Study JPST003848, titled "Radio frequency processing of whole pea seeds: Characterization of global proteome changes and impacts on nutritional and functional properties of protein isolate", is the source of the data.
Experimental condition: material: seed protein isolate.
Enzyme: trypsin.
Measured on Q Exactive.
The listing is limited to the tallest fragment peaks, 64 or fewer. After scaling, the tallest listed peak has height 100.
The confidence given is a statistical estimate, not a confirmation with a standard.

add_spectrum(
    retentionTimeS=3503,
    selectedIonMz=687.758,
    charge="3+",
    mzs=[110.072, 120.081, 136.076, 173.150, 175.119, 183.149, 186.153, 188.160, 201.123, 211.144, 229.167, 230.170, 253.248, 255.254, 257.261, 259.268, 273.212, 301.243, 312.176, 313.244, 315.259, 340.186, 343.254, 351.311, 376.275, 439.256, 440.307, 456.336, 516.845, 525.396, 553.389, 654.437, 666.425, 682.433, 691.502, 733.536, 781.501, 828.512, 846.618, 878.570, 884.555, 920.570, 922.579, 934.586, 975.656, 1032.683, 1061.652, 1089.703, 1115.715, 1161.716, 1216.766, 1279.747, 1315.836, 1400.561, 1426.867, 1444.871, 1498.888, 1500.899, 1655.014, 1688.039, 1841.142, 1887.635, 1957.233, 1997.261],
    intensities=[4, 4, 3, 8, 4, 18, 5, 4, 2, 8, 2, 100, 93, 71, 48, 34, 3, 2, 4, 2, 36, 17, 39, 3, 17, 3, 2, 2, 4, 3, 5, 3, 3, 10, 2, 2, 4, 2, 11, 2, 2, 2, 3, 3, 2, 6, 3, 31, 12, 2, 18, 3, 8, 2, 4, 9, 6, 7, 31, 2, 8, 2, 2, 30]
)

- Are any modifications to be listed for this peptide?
  Yes. What should be reported: a TMT 6/10/11-plex tag on the N-terminus, oxidation on M7, a TMT 6/10/11-plex tag on K11 and a TMT 6/10/11-plex tag on K12.

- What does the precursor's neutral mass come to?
  2060.252 Da, found by subtracting 1.00728 from the m/z and multiplying the difference by 3.

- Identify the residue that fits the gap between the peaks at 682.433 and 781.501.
  The match is valine (V): gap 99.068, residue mass 99.068.

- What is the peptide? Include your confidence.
  [TMT6plex]-LPIEVTM[Oxidation]GELK[TMT6plex]K[TMT6plex]
Chance of being right: 99%

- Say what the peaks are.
  230.170 is intact tag, 315.259 is a1, 343.254 is b1, 376.275 is y1, 440.307 is b2, 516.845 is y5^2, 525.396 is a3, 553.389 is b3, 654.437 is a4, 666.425 is precursor-64^3, 682.433 is b4, 733.536 is y2, 781.501 is b5, 846.618 is y3, 975.656 is y4, 1032.683 is y5, 1115.715 is y6-64, 1161.716 is y6-18, 1216.766 is y7-64, 1315.836 is y8-64, 1444.871 is y9-64, 1655.014 is y11-64

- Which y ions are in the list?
  y1, y2, y3, y4 and y5.

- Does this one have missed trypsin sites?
  The missed-cleavage count is 1, with no cut after K11.

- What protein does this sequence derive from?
  NADP-dependent oxidoreductase domain-containing protein (KIW84_035692, A0A9D4Y2B1, Pisum sativum), residues 135 to 146; the same sequence is also encoded elsewhere (other genes: 1).